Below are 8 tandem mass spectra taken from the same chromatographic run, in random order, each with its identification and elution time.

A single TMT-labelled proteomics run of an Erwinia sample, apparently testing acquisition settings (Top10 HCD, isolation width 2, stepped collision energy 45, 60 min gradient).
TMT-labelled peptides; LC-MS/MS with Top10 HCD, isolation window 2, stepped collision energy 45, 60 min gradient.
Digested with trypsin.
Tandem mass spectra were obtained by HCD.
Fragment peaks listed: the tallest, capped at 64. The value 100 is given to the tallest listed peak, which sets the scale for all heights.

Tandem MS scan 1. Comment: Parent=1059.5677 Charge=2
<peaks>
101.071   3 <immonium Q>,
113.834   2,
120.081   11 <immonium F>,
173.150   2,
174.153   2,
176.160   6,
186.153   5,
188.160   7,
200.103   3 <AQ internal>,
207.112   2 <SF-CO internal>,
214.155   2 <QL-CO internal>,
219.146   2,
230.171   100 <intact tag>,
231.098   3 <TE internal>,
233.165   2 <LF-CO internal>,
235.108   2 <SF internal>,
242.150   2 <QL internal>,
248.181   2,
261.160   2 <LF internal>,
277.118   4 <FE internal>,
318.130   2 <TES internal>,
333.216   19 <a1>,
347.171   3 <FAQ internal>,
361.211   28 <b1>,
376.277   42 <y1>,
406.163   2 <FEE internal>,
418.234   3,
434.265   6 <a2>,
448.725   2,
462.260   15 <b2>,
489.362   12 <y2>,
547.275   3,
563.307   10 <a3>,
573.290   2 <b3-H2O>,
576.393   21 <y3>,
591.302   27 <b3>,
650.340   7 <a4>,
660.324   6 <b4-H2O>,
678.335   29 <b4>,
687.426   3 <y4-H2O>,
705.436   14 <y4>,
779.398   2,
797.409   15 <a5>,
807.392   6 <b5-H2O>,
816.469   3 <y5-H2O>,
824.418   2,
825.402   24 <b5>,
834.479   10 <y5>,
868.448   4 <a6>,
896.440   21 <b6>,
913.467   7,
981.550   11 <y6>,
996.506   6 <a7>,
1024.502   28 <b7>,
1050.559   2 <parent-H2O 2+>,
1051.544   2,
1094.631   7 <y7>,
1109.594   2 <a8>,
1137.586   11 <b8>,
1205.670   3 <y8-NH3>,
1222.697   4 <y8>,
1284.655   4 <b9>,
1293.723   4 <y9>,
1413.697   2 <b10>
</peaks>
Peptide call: (tmt)-MTESFAQLFEESLK(tmt)
Chance of being right: 99%
Retention time: 45.9 min

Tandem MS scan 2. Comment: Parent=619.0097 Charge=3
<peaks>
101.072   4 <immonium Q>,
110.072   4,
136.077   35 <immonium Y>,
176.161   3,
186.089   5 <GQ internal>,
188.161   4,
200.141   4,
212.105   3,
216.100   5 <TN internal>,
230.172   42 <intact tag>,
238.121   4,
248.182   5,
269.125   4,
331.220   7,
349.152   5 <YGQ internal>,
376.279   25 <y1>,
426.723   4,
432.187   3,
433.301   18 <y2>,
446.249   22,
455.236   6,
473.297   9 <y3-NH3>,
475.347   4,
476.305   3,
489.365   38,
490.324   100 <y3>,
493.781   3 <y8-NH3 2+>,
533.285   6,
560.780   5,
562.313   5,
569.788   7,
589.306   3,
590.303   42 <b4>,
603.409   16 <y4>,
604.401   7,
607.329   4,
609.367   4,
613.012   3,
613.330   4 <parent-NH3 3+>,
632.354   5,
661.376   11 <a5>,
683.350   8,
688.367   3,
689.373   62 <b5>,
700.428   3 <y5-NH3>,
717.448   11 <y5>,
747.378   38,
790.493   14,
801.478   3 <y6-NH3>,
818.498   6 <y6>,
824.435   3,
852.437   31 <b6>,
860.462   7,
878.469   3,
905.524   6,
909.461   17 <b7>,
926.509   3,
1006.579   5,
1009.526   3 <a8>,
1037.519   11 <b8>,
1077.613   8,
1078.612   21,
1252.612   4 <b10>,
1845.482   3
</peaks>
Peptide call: (tmt)-GSSEVYGQTNIGGK(tmt)
Chance of being right: 99%
Retention time: 28.3 min

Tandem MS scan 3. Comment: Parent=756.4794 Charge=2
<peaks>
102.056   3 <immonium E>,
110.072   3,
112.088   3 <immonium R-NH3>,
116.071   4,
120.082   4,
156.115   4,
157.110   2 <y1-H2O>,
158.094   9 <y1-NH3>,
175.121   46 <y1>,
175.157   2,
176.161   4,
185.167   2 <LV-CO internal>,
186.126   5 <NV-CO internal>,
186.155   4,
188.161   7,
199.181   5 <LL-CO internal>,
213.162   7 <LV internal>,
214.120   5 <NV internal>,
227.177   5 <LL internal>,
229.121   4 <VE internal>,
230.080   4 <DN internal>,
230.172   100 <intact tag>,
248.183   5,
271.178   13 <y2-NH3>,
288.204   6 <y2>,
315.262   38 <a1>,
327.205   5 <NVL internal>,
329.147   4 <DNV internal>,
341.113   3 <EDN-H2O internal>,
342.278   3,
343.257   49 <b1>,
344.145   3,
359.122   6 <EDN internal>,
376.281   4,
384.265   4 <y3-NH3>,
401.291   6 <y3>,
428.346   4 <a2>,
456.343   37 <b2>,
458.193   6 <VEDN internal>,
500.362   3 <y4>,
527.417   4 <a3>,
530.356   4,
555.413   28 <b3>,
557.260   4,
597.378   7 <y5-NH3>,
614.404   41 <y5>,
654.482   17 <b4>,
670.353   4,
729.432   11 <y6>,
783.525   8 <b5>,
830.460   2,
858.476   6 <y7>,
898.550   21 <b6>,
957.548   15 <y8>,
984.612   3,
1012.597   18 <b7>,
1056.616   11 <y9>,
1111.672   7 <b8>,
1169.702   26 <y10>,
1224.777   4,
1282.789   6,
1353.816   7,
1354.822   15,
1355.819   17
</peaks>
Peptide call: (tmt)-ILVVEDNVLLR
Chance of being right: 99%
Retention time: 40.9 min

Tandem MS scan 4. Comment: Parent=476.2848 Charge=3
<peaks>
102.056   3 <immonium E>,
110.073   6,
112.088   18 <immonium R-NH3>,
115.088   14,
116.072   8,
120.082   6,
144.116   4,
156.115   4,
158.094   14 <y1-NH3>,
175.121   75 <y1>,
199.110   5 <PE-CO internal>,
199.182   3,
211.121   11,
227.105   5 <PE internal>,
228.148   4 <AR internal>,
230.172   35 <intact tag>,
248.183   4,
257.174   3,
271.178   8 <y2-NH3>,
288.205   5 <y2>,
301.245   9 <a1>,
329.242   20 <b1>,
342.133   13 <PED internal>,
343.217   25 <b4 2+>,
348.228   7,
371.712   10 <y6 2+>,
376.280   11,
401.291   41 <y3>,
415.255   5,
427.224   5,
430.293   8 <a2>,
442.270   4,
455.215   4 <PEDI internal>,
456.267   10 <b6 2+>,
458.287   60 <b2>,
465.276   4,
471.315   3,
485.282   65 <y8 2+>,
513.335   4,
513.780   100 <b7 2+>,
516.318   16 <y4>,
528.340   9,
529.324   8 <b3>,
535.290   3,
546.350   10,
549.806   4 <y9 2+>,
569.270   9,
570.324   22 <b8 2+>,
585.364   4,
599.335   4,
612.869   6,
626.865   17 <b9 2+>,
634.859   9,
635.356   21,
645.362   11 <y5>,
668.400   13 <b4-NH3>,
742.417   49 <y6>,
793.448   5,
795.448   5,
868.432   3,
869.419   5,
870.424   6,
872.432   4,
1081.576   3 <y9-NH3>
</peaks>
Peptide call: (tmt)-VEARPEDIIR
Chance of being right: 99%
Retention time: 28.9 min

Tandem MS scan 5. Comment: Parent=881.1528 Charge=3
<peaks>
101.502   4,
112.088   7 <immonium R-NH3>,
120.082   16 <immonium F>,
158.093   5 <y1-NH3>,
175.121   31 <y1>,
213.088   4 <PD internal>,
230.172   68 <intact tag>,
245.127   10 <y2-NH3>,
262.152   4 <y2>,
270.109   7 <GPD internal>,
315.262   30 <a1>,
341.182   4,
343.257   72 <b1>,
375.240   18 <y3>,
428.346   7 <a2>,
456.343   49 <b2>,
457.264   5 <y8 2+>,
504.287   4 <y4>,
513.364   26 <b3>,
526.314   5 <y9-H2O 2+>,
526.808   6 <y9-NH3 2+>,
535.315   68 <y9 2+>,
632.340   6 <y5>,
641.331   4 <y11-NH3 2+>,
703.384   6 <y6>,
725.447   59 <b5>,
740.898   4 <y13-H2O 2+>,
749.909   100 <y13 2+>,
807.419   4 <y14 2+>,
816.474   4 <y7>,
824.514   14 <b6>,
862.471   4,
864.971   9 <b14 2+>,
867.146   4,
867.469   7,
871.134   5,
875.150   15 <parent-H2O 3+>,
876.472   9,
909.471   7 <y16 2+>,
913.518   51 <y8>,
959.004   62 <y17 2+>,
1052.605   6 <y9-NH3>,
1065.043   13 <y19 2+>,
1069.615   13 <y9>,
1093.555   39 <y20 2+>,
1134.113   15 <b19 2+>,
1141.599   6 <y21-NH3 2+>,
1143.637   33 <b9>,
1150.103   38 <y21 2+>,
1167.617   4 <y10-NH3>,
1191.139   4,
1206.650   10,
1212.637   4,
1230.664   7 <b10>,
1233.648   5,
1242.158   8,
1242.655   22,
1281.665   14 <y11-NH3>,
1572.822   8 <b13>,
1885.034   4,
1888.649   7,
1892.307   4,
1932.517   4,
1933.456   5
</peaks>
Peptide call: (tmt)-LLGPDVGFDSINDRPLAQELSR
Chance of being right: 99%
Retention time: 39.3 min

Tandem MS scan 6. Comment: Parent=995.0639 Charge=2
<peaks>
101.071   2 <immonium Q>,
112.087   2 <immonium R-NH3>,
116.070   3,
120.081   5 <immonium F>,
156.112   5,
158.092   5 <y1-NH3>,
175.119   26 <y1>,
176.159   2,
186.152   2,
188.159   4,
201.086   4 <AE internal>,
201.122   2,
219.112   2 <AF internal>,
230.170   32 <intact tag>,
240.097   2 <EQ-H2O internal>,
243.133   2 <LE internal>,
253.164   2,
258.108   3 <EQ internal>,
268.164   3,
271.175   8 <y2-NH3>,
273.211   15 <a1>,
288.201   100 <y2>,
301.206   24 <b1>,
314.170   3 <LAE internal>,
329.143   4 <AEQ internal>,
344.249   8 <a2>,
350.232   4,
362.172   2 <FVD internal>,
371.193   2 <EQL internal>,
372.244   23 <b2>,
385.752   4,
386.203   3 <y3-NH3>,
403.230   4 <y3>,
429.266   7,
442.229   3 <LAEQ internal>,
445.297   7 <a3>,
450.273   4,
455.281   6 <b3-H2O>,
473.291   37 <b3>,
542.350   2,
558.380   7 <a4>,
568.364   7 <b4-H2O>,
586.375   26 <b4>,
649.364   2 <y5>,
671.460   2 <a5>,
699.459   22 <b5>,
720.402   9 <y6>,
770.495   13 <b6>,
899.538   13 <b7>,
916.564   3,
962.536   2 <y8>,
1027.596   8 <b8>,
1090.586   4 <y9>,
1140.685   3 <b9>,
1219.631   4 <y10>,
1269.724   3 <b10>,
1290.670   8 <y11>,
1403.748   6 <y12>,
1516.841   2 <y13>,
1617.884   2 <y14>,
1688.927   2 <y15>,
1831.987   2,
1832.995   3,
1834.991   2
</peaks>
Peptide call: (tmt)-AATILAEQLEAFVDLR
Chance of being right: 90%
Retention time: 49.3 min

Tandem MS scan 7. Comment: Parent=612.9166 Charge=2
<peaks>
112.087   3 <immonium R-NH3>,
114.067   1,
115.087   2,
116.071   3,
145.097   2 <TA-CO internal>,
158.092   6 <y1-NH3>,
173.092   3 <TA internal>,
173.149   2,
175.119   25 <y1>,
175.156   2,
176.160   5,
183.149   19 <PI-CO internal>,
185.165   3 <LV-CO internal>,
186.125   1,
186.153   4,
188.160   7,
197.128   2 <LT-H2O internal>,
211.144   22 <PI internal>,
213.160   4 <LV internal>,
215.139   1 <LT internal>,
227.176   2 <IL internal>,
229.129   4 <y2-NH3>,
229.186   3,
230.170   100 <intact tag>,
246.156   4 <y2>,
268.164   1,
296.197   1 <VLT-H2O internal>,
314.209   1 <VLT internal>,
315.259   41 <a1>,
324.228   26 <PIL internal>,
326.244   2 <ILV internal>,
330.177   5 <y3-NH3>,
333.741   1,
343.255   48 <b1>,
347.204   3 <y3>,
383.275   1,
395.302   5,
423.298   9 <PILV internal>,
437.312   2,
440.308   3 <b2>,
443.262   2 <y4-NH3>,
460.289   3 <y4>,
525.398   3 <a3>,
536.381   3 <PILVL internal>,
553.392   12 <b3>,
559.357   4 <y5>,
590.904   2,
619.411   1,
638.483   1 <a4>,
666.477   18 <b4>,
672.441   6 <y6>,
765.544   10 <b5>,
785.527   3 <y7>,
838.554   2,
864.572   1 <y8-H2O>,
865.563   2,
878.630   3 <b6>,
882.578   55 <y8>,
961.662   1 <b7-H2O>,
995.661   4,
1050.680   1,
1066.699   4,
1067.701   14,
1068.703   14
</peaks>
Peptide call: (tmt)-LPILVLTAR
Chance of being right: 90%
Retention time: 42.3 min

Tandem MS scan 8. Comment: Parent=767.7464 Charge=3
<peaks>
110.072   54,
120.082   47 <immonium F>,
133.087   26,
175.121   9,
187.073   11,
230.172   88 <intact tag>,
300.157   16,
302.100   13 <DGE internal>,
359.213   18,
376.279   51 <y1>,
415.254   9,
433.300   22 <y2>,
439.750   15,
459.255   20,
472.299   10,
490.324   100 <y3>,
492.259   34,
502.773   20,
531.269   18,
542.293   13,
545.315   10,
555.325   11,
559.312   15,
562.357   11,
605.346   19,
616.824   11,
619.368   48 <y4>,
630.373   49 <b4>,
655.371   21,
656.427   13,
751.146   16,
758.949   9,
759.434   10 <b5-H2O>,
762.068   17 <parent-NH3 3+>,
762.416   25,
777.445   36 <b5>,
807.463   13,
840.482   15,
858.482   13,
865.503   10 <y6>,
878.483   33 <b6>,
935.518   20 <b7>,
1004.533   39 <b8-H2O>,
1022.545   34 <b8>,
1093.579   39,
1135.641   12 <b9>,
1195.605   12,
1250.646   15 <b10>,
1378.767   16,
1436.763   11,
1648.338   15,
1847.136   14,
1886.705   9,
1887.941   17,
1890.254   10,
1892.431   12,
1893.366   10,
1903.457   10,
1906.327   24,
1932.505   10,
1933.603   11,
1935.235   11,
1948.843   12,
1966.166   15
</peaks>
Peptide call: (tmt)-ATIDFTGSIDGEVFEGGK(tmt)
Chance of being right: 99%
Retention time: 39.4 min